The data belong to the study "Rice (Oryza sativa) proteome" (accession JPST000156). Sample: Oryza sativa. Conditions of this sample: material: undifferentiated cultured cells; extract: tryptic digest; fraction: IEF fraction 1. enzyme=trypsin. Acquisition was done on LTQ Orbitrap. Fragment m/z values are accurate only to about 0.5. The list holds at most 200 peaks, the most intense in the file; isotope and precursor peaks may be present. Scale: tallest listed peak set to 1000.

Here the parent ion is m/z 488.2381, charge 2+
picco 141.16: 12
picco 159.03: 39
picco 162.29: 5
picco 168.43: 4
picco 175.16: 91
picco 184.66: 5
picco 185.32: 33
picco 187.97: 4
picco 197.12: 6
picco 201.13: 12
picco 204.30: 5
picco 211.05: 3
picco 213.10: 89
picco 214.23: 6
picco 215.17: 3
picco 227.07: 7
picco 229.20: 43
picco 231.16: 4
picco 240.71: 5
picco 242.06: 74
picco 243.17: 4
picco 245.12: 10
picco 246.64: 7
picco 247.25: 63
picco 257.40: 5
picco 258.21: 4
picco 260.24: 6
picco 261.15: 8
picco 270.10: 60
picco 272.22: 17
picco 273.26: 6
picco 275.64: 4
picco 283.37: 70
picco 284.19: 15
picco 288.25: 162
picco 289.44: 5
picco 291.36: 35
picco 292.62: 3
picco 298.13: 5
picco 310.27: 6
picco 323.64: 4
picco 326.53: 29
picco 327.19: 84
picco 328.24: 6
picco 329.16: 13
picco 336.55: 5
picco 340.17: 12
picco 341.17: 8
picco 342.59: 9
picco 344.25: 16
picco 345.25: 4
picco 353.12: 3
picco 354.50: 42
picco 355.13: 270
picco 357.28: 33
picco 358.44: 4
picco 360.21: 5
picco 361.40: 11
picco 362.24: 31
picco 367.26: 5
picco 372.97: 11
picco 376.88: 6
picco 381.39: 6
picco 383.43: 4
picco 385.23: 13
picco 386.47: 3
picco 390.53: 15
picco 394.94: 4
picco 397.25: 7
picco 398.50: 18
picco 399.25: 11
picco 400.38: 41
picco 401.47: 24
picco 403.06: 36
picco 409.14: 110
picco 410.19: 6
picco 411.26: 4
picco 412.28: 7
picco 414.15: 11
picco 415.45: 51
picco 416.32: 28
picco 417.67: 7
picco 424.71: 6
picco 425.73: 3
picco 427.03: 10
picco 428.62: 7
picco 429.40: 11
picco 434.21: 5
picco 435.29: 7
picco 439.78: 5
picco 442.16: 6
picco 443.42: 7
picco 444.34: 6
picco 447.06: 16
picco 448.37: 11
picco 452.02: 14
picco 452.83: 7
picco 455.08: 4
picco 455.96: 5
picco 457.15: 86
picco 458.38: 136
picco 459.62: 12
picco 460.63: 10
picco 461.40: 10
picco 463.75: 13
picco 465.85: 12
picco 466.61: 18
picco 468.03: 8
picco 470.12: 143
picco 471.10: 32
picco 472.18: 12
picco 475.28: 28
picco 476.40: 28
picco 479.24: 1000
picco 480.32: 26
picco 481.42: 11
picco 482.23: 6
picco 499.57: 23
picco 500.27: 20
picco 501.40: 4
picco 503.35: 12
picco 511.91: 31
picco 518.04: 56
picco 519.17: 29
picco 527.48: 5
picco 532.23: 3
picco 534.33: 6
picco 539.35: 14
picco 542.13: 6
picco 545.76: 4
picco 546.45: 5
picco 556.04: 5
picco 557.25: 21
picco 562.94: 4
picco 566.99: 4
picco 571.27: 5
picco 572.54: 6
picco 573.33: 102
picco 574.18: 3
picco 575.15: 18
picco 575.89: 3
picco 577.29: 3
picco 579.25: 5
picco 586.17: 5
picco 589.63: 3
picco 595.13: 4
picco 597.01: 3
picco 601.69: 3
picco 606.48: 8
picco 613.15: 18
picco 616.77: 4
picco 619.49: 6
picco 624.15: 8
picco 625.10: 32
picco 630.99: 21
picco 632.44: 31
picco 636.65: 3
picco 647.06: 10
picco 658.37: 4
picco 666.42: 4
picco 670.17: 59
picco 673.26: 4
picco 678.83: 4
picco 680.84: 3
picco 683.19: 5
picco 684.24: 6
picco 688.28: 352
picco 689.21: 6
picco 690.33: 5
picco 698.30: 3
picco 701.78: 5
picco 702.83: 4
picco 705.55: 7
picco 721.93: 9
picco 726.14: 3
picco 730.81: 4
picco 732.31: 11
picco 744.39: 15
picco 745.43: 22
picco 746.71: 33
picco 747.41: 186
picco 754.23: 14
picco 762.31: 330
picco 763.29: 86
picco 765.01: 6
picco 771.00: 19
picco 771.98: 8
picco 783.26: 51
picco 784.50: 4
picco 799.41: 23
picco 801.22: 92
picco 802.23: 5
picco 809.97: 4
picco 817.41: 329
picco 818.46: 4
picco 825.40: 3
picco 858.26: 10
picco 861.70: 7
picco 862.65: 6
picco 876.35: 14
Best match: GTEDDGLIR, near certain, 99%
Modifications: none
Theoretical neutral mass: 974.4669 Da
Share of listed intensity explained: 43%
Backbone bonds with an ion: 4 of 8
Order not fixed by the main ion series: G1-T2, E3-D4, G6-I8
Ions assigned: b2+ at 159.03; y1+ at 175.16; y2+ or b3+ at 288.25; b4+ at 403.06; y7++ at 409.14; y4+ at 458.38; precursor-H2O++ at 479.24; b5+ at 518.04; b6-H2O+ at 557.25; y5+ at 573.33; y5+ isotope at 574.18; y6+ or b7+ at 688.28; b8-H2O+ at 783.26; y7-H2O+ at 799.41; b8+ at 801.22; b8+ isotope at 802.23; y7+ at 817.41; y7+ isotope at 818.46